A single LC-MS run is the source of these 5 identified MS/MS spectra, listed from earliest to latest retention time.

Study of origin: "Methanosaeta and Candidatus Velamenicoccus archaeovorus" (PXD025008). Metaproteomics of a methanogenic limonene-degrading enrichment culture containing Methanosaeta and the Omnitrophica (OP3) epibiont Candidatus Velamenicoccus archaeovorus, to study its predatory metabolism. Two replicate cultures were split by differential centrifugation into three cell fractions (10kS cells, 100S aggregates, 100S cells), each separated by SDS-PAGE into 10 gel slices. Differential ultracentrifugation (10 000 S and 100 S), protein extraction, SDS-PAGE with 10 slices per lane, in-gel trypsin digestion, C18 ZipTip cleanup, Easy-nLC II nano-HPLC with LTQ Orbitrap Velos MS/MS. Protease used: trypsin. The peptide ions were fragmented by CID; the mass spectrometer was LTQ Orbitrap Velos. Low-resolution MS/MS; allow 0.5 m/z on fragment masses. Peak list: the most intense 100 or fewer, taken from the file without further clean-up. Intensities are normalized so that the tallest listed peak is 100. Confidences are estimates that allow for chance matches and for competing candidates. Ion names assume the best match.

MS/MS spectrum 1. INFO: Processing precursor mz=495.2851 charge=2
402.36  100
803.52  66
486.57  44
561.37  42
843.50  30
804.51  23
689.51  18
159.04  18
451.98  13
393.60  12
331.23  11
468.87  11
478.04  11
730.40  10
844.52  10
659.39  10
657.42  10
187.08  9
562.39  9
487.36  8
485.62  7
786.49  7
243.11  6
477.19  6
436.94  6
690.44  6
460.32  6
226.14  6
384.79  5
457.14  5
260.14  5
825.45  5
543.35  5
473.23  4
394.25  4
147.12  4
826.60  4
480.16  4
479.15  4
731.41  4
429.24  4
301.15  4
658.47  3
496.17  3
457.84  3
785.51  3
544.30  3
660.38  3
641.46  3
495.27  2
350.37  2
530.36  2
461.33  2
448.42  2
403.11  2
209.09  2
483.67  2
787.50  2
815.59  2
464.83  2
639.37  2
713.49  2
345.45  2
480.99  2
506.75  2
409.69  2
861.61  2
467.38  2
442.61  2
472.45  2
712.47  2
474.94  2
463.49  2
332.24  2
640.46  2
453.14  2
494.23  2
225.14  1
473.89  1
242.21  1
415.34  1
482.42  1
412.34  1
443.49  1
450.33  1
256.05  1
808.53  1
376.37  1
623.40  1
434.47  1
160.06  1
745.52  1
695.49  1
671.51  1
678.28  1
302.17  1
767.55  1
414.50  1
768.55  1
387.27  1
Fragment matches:
y1	147.12
a2	159.04
b2	187.08
y2-NH3	243.11
y2	260.14
b3	301.15
y3	331.23
y7++	402.36
b4	429.24
y8++	451.98
y4	460.32
y4 iso1	461.33
precursor-H2O++	486.57
b5	530.36
y5-H2O	543.35
y5	561.37
y5 iso1	562.39
b6-H2O	641.46
b6	659.39
b6 iso1	660.38
y6	689.51
y6 iso1	690.44
b7	730.40
b7 iso1	731.41
y7-H2O	785.51
y7-NH3	786.49
y7-NH3 iso1	787.50
y7	803.52
y7 iso1	804.51
b8-H2O	825.45
b8	843.50
b8 iso1	844.52
Top candidate: SVNKTEAIK
Probability correct: 0.99
Alternative assignments: none found

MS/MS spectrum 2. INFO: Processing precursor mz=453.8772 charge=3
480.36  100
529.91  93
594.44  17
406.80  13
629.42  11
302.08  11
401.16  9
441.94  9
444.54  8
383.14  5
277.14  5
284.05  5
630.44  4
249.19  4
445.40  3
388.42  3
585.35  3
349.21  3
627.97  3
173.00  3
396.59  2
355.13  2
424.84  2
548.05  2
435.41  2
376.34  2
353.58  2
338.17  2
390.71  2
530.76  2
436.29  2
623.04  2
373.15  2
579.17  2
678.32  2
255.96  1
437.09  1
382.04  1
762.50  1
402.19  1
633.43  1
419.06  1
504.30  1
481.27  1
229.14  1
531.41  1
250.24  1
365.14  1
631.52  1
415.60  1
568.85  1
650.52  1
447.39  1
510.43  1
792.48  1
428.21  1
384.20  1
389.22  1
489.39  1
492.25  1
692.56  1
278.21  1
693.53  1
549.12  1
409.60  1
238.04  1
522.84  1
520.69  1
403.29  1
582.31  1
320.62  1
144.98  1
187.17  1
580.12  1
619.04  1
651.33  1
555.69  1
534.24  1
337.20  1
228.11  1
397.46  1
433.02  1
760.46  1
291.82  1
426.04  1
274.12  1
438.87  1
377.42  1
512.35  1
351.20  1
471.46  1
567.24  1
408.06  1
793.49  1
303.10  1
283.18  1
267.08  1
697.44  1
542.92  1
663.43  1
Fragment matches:
b2	173.00
b3-H2O	284.05
b3	302.08
y6++	349.21
b4-H2O	383.14
b4-H2O iso1	384.20
y10+++	396.59
b4	401.16
b4 iso1	402.19
y7++	406.80
y8++	480.36
y9++	529.91
b5	548.05
b5 iso1	549.12
y10++	594.44
Top candidate: DGEVFDSSGYKR
Probability correct: 0.99
Alternative assignments: none found

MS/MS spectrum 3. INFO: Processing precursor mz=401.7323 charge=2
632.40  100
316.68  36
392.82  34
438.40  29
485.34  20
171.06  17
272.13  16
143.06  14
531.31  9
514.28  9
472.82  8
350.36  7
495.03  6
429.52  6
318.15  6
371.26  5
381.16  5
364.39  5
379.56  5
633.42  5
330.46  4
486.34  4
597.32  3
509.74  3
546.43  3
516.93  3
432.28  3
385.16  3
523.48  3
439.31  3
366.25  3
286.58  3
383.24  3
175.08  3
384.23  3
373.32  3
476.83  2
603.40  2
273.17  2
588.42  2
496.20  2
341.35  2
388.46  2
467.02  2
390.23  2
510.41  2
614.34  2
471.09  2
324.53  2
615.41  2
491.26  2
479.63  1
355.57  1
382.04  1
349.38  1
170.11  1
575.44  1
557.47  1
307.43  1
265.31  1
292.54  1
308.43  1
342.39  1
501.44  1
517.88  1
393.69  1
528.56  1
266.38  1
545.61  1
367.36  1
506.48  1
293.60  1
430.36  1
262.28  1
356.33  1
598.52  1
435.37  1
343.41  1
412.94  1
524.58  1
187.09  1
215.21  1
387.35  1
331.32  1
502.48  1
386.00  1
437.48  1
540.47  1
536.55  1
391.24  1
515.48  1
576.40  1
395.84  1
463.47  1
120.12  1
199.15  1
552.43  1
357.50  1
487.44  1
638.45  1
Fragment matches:
a2	143.06
b2	171.06
y1	175.08
y2	272.13
y5++	316.68
b3	318.15
y6++	366.25
y3	371.26
precursor-H2O++	392.82
b4	432.28
y4	485.34
y4 iso1	486.34
b5-NH3	514.28
b5-NH3 iso1	515.48
b5	531.31
y5	632.40
y5 iso1	633.42
Top candidate: AVFNVPR
Probability correct: 0.99
Alternative assignments: none found

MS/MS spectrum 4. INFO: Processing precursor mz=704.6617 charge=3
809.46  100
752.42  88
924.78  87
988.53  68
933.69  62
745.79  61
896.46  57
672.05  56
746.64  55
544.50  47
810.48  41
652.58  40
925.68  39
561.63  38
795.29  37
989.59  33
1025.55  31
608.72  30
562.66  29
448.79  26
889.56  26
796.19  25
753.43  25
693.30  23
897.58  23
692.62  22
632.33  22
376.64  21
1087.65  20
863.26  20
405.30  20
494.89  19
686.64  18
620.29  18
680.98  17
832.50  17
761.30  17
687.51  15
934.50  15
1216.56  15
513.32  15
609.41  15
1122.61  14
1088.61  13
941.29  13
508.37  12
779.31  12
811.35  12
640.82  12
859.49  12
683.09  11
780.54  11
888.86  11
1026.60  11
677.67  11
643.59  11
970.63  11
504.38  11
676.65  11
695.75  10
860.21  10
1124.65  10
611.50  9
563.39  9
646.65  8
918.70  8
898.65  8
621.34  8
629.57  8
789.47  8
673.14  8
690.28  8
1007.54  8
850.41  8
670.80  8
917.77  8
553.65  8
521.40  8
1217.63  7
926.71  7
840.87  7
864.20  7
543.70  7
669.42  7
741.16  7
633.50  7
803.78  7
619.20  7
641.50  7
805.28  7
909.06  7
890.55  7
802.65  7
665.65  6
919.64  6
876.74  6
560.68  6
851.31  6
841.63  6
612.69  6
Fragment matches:
a4 or y7++	405.30
y8++	448.79
b10++	494.89
b5	504.38
y4	508.37
y9++	513.32
b11++	544.50
y12++	640.82
b13++	652.58
b14-H2O++	672.05
y13++	676.65
b14++	680.98
y14++	741.16
y6	752.42
y6 iso1	753.43
y7	809.46
y7 iso1	810.48
b8	832.50
b9	889.56
b9 iso1	890.55
y8	896.46
y8 iso1	897.58
y18++	933.69
b18++	941.29
b10	988.53
b10 iso1	989.59
y9-H2O	1007.54
y9	1025.55
y9 iso1	1026.60
b11	1087.65
b11 iso1	1088.61
y10	1124.65
Top candidate: FVADAQEAGVVESGPM[Oxidation]FEGR
Probability correct: 0.99
Alternative assignments: none found

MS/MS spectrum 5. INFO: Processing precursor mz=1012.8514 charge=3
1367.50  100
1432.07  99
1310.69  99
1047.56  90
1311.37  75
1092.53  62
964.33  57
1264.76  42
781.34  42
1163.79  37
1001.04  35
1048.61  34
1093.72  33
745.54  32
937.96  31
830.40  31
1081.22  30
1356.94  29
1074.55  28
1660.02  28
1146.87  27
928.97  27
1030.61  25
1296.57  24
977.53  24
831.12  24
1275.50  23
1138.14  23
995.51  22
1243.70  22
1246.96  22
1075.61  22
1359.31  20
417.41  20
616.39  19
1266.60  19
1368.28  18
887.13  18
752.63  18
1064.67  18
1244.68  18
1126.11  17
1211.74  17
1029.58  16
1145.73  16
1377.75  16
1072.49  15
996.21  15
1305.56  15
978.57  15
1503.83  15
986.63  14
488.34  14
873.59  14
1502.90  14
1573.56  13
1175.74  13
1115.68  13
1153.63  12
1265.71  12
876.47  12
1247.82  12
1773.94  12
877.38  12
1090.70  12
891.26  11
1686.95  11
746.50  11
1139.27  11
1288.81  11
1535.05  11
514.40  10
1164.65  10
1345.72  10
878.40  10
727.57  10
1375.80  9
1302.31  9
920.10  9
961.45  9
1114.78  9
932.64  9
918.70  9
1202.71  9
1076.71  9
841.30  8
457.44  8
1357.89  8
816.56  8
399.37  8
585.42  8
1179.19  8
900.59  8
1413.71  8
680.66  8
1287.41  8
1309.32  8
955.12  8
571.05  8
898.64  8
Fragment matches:
y3-H2O	399.37
y3	417.41
y4	488.34
y5	616.39
y12-H2O++	680.66
y6-H2O	727.57
y6	745.54
y6 iso1	746.50
b15++	752.63
b16++	781.34
b17++	830.40
y15++	841.30
b9-H2O	873.59
y7	876.47
b18++	887.13
b19++	937.96
b20-H2O++	964.33
y8	977.53
y8 iso1	978.57
y18++	995.51
b11-H2O	1029.58
b21++ or b11-NH3	1030.61
b11	1047.56
b11 iso1	1048.61
y9-H2O	1074.55
y9-H2O iso1	1075.61
b22++	1081.22
y9	1092.53
y9 iso1	1093.72
y10-H2O	1145.73
b23++	1146.87
y10	1163.79
y10 iso1	1164.65
b13	1243.70
b13 iso1	1244.68
y11	1264.76
y11 iso1	1265.71
b25++	1275.50
y24++	1305.56
b26++	1310.69
b14	1356.94
b14 iso1	1357.89
b27++	1367.50
y12	1377.75
b28++	1432.07
b15	1503.83
b17	1660.02
Top candidate: GIASVSM[Oxidation]QTGVPVIFGVITADTMEQAIER
Probability correct: 0.99
Alternative assignments: none found